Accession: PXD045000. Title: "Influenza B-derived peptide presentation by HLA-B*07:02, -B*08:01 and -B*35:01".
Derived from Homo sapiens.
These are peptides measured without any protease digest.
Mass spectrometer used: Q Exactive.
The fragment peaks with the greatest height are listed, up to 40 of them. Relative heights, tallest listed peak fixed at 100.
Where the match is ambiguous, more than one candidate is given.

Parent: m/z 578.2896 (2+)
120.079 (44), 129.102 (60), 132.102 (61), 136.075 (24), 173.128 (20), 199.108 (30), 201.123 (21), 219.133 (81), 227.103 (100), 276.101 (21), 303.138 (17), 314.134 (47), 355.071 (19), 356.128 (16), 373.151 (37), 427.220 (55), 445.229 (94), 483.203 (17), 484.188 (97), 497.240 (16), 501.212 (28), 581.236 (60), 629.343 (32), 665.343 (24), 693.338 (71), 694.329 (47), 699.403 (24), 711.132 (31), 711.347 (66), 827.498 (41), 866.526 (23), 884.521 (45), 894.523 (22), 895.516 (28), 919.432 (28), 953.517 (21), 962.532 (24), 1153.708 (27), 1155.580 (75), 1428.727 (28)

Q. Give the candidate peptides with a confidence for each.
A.
  QPM[Oxidation]QPLPESL	secure, 99%

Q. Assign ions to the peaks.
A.
132.102  y1+
199.108  int. PE-CO
201.123  y2-H2O+
219.133  y2+
227.103  int. PE
276.101  int. M[Oxidation]Q
314.134  int. PES
356.128  b3-NH3+
373.151  b3+
427.220  y4-H2O+
445.229  y4+
483.203  b4-H2O+
484.188  b4-NH3+
501.212  b4+
581.236  b5-NH3+
693.338  b6-H2O+
711.347  b6+
919.432  b8-H2O+

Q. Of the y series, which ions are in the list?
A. y1, y2 and y4.